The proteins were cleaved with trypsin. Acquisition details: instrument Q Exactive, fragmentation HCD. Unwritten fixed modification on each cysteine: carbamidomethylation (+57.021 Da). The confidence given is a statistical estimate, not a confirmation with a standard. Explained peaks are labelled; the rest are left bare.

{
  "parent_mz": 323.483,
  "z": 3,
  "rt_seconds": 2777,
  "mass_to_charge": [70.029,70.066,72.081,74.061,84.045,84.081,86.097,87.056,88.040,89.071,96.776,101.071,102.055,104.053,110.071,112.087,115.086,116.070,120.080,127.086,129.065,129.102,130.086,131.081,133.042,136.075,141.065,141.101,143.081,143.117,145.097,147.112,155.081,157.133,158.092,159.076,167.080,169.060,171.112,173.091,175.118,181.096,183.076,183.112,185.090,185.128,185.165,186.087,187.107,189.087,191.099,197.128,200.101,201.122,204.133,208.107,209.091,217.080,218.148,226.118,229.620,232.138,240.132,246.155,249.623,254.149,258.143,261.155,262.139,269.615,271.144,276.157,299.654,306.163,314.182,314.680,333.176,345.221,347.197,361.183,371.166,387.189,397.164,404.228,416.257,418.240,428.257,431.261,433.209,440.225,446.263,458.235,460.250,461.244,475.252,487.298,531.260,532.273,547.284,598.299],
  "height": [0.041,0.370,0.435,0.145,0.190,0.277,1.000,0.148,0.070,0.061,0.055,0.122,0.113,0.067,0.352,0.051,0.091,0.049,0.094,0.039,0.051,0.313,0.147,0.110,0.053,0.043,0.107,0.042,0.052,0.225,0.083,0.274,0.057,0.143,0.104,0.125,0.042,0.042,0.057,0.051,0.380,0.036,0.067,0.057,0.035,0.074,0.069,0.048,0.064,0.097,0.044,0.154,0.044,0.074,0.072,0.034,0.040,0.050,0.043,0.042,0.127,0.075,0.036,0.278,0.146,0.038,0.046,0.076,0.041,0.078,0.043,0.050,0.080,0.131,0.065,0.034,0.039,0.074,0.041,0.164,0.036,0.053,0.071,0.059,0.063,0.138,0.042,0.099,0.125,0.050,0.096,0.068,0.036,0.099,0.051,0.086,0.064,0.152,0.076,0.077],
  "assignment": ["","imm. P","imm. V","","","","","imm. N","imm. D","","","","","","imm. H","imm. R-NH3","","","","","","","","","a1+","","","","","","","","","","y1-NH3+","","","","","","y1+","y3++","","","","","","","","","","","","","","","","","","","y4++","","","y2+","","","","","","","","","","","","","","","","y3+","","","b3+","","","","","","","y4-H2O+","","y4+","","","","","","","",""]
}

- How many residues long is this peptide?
  Peptide length = 8 residues.

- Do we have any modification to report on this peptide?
  No, there is none to report.

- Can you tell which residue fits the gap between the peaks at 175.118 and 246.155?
  Gap 71.037: alanine (A), residue mass 71.037.

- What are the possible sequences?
  - CVHNPDAR | very likely, 95%

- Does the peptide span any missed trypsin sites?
  There are none.

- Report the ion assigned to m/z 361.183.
  The ion at m/z 361.183 is y3+, corresponding to the last 3 residues (DAR), charge 1+.

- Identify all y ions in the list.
  y1, y2, y3 and y4.

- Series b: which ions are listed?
  b3.